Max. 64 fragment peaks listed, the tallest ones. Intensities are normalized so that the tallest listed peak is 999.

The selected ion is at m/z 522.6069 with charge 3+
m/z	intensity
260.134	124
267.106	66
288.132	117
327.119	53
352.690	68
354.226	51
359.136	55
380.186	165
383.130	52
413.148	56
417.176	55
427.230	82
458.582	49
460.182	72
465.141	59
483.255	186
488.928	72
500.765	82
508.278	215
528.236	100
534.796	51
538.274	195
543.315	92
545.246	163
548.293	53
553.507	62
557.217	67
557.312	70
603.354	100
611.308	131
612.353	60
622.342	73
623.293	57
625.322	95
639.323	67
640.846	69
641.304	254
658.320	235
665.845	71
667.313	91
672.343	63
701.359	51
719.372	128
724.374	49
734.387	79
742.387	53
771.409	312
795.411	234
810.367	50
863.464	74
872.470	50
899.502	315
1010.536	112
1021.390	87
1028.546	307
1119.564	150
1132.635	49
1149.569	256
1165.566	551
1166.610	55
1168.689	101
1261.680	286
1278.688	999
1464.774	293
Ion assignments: 545.246 = y4; 658.320 = y5; 771.409 = y6; 899.502 = y7; 1028.546 = y8; 1278.688 = y10; 1464.774 = y11; 488.928 = y11+++; 288.132 = b2; 538.274 = b4; 667.313 = b5; 795.411 = b6; 641.304 = y5-NH3; 1010.536 = y8-H2O; 1261.680 = y10-NH3; 724.374 = y11-NH3++; 260.134 = a2; 639.323 = a5; 267.106 = internal HE; 380.186 = internal LHE; 508.278 = internal LHEK
Peptide call: TWLHEKILQNHF
Match probability: 99%
Elemental formula: C74H108N20O18
Monoisotopic mass: 1564.8150 Da
Precursor error: -10.3 ppm
Bond coverage: 7 of 11
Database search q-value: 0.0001
Species: Homo sapiens
Observed mass: 1564.799 Da
Order not fixed by the main ion series: L3-H4, Q9-F12

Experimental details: Species of origin: Homo sapiens. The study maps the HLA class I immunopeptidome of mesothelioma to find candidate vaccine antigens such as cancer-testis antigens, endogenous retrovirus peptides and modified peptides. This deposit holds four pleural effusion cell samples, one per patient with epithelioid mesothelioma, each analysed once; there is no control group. The peptides went into the measurement without being digested by a protease. The instrument in this experiment was Bruker Daltonics timsTOF series.